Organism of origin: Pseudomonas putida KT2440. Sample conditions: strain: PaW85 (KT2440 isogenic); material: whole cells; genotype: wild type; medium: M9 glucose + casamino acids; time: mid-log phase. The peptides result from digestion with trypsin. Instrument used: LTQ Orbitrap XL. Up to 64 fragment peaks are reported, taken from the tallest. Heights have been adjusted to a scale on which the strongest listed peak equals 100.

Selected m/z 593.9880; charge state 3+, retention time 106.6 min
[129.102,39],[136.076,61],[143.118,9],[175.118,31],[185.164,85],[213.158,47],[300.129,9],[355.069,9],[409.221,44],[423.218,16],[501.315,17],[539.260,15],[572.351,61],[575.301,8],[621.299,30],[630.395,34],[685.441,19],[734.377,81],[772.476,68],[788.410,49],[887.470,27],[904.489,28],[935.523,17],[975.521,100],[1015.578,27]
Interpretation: ITGHIEGHYSLAIVNR
Chance of being right: 90%
Formula: C79H126N24O23
Matched intensity: 38%
Protein: Mannosyltransferase (PP_1780, Q88LZ6)
Location: 444-459
Species: Pseudomonas putida
Neutral mass: 1778.942 Da
Ion assignments:
ion	m/z
y(1)	175.118
y(4)	501.315
y(5)	572.351
y(6)	685.441
y(7)	772.476
y(8)	935.523
b(4)	409.221
b(8)^2	423.218
b(10)-H2O^2	539.260
Imm-Y	136.076
Apparently also in the isolation window: VLAGIINSSTGR (2+), giving b(2) 213.158, y(6) 621.299, y(7) 734.377, y(9) 904.489, y(10) 975.521